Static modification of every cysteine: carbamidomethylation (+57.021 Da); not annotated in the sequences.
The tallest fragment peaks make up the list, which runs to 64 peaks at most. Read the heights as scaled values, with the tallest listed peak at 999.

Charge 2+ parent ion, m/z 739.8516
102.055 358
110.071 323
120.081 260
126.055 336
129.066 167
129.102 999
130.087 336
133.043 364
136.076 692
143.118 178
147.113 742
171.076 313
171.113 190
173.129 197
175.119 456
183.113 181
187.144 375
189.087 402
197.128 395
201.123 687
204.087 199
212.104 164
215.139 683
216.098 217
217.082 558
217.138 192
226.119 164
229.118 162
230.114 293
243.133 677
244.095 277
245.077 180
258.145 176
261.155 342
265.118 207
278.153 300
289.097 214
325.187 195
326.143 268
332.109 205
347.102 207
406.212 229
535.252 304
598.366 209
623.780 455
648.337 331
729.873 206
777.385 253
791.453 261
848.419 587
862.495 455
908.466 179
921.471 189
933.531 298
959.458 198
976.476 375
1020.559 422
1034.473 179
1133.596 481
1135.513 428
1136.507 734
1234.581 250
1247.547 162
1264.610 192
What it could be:
#1 LTQCQAELEQMK - very high
PTMs: only the fixed ones; Molecular formula: C60H103N17O22S2; Monoisotopic mass: 1477.6905 Da; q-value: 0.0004; Protein's organism: Giardia intestinalis; Precursor neutral mass: 1477.689 Da
Ion assignments: {"y1-H2O": 129.10, "y1": 147.11, "y9": 1136.51, "b2": 215.14, "y7": 848.42, "y10-H2O^2": 623.78, "b2-H2O": 197.13, "a2": 187.14, "y8": 976.48, "imm(C(cam))": 133.04, "imm(E)": 102.06, "y1-NH3": 130.09, "y5": 648.34, "y4": 535.25, "y2": 278.15, "y6": 777.39, "y3": 406.21, "y8-NH3": 959.46, "b3-H2O": 325.19, "y10-NH3": 1247.55}

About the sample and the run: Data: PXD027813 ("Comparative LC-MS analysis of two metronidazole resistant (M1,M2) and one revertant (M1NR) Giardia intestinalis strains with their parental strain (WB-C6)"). Organism(s): Giardia lamblia ATCC 50803. Sample details: material: trophozoite cells; medium: TYI-S-33; strain: WB-C6; genotype: parental, metronidazole sensitive. The protease here was trypsin. Precursors were fragmented using HCD; instrument: Q Exactive Plus.